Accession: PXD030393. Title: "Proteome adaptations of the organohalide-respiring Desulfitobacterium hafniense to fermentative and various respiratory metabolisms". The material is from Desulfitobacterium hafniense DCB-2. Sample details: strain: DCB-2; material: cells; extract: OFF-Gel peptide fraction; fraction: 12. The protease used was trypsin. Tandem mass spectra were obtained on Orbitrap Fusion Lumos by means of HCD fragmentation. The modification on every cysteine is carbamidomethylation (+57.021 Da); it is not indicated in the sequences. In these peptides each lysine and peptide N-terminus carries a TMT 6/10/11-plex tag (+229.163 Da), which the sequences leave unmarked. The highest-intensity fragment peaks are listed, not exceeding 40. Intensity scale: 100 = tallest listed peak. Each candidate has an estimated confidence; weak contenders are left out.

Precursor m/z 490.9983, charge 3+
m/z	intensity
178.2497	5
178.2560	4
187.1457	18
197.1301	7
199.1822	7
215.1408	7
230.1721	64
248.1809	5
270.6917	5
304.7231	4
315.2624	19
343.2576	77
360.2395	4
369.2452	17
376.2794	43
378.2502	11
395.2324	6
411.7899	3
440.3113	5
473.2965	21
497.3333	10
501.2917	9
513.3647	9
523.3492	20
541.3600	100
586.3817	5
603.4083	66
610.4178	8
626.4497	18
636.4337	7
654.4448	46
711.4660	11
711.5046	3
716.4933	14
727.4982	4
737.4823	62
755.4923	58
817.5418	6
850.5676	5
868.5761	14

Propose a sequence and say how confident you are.
LPTITLLNK - firm, 99%

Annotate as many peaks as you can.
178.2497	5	n/a
178.2560	4	n/a
187.1457	18	internal-TI-28
197.1301	7	internal-TI-18
199.1822	7	n/a
215.1408	7	internal-TI
230.1721	64	intact tag
248.1809	5	n/a
270.6917	5	n/a
304.7231	4	n/a
315.2624	19	a1
343.2576	77	b1
360.2395	4	n/a
369.2452	17	n/a
376.2794	43	y1
378.2502	11	n/a
395.2324	6	n/a
411.7899	3	n/a
440.3113	5	b2
473.2965	21	y2-17
497.3333	10	n/a
501.2917	9	n/a
513.3647	9	a3
523.3492	20	b3-18
541.3600	100	b3
586.3817	5	y3-17
603.4083	66	y3
610.4178	8	n/a
626.4497	18	a4
636.4337	7	b4-18
654.4448	46	b4
711.4660	11	n/a
711.5046	3	n/a
716.4933	14	y4
727.4982	4	a5
737.4823	62	b5-18
755.4923	58	b5
817.5418	6	y5
850.5676	5	b6-18
868.5761	14	b6

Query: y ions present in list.
y1, y3, y4 and y5.

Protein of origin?
RNAP delta factor (Dhaf_4845, B8FZ88), residues 91 to 99.

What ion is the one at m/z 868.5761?
The signal at m/z 868.5761 corresponds to b6, namely the first 6 residues (LPTITL), charge 1+.

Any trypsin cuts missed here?
No missed sites.